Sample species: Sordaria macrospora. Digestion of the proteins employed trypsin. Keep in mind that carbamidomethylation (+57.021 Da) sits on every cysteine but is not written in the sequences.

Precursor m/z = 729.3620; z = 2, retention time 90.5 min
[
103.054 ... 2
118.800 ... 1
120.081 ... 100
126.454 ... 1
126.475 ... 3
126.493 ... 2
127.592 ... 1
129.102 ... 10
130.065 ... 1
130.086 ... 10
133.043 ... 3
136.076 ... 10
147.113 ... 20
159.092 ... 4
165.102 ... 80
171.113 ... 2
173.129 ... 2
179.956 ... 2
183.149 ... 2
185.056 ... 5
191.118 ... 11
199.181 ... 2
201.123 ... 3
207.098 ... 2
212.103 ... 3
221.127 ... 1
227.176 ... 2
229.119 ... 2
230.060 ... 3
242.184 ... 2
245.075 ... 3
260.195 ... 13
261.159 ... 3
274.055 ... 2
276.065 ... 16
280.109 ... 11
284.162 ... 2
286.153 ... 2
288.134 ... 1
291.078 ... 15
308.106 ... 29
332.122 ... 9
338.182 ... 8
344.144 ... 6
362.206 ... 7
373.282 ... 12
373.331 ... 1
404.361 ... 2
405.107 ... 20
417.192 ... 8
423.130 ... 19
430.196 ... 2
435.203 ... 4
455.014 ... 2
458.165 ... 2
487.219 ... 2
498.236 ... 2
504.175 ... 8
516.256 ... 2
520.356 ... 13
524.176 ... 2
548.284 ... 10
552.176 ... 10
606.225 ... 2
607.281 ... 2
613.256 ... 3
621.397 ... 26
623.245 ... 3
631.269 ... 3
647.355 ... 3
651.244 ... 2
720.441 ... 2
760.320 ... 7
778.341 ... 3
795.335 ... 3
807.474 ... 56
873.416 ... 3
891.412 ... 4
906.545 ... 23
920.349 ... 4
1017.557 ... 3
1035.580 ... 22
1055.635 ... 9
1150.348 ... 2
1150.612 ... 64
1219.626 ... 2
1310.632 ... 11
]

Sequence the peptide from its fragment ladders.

Precursor m/z 729.3620, charge 2+, neutral mass 1456.709 Da.

Beginning at water plus a proton (19.018), read the y ions from the C-terminus:
y1 147.113: +128.095 = K
y2 260.195: +113.082 = L/I
y3 373.282: +113.087 = L/I
y5 621.397: +248.115 = a mass that would fit F + T
y6 807.474: +186.077 = W
y7 906.545: +99.071 = V
y8 1035.580: +129.035 = E
y9 1150.612: +115.032 = D
y10 1310.632: +160.020 = C(+57.02)
Last y -> MH+ (whole peptide): 147.08 = F

From a start of one proton (1.007), the b ions read from the N-terminal end:
b2 308.106: +307.099 = a mass that would fit C(+57.02) + F
b3 423.130: +115.024 = D
b4 552.176: +129.046 = E
b5 651.244: +99.068 = V

Reading, N- to C-terminus: FCDEVW<248.115>LLK (unresolved stretches are given as masses). I and L are not distinguished.

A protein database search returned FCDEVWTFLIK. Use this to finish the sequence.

TF accounts for the 248.115 gap (calc. 248.116).
Calculated mass 1456.706 Da; observed 1456.709 Da.

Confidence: very high
Marked peaks:
mz,ion
120.081,imm(F)
129.102,y1-H2O
130.086,y1-NH3
133.043,imm(C(cam))
147.113,y1
159.092,imm(W)
199.181,int LI-CO
201.123,int EV-CO
227.176,int LI
229.119,int EV
242.184,y2-H2O
245.075,int DE
260.195,y2
261.159,int FL
276.065,int CD
280.109,a2
286.153,int VW
288.134,int WT
308.106,b2
344.144,int DEV
362.206,int TFL
373.282,y3
405.107,int CDE
417.192,int WTF-H2O
423.130,b3
435.203,int WTF
504.175,int CDEV
524.176,a4
548.284,int WTFL
552.176,b4
621.397,y5
623.245,a5
651.244,b5
807.474,y6
906.545,y7
1035.580,y8
1150.612,y9
1310.632,y10